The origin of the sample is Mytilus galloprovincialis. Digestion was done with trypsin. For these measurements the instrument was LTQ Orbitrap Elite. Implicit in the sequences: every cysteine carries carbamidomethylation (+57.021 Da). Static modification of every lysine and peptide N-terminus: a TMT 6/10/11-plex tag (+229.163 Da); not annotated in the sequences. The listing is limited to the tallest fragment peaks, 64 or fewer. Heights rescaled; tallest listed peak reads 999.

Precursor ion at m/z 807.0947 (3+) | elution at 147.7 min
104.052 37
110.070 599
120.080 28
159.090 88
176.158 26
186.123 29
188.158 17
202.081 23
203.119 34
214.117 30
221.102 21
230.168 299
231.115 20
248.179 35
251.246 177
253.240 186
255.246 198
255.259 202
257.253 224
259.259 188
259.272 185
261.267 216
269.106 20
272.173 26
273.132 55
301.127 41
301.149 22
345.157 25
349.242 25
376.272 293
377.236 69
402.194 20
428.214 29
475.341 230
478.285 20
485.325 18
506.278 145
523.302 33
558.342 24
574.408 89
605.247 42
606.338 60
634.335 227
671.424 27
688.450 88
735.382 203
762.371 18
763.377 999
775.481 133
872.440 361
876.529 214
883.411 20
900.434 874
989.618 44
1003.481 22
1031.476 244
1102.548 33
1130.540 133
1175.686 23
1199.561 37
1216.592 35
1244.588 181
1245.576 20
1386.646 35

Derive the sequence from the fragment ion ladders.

A neutral mass of 2418.262 Da follows from the precursor at m/z 807.0947 with charge 3+.

For the y series, read from the C-terminus and start from water plus a proton (19.018):
y1 376.272: +357.254 = K(+229.16)
y2 475.341: +99.069 = V
y3 574.408: +99.067 = V
y4 688.450: +114.042 = N
y5 775.481: +87.031 = S
y6 876.529: +101.048 = T
y7 989.618: +113.089 = L/I
y8 1175.686: +186.068 = W
From: last y ion; to: whole peptide (MH+); difference: 1243.58 = unidentified residues

The b-ion series, read from the N-terminus, with a start of 1.007 (one proton):
b1 377.236: +376.229 = F with the terminal +229.16
b2 506.278: +129.042 = E
b3 634.335: +128.057 = Q
b4 763.377: +129.042 = E
b5 900.434: +137.057 = H
b6 1031.476: +131.042 = M
b7 1130.540: +99.064 = V
b8 1244.588: +114.048 = N

Result: FEQEHMVNWITSNVVK, 2418.277 Da (calculated). The mass differences alone cannot distinguish L from I.

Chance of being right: 0.99
Peak assignments: y1 376.272, y2 475.341, y3 574.408, y4 688.450, y5 775.481, y6 876.529, y7 989.618, y8 1175.686, b1 377.236, b2 506.278, b3 634.335, b4 763.377, b5 900.434, b6 1031.476, b7 1130.540, b8 1244.588, y4-NH3 671.424, b5-NH3 883.411, a1 349.242, a2 478.285, a3 606.338, a4 735.382, a5 872.440, a6 1003.481, a7 1102.548, a8 1216.592, int(VN-CO) 186.123, int(SN) 202.081, int(MV-CO) 203.119, int(VN) 214.117, int(MV) 231.115, int(HM) 269.106, int(NW-CO) 273.132, int(NW) 301.127, int(SNV) 301.149, int(MVN) 345.157, int(TSNV) 402.194, imm. M 104.052, imm. H 110.070, imm. F 120.080, imm. W 159.090, intact tag 230.168